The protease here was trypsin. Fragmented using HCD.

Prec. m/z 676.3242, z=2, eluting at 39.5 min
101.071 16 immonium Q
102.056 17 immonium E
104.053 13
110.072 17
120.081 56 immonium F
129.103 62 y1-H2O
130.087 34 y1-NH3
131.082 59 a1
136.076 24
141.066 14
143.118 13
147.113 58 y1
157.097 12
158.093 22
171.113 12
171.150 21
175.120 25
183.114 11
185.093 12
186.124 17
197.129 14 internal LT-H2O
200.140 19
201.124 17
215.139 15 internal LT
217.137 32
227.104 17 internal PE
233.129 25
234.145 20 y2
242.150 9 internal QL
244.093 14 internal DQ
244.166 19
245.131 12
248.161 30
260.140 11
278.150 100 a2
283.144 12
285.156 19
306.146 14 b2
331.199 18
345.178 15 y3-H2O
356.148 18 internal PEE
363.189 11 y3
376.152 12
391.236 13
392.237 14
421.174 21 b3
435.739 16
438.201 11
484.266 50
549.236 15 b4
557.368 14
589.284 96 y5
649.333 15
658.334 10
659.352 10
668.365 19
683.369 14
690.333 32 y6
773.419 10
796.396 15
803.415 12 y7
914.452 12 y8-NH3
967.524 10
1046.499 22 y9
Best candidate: [Carbamidomethyl]-TFDQLTPEESK
Assignment confidence: 0.75
Close rivals: nothing close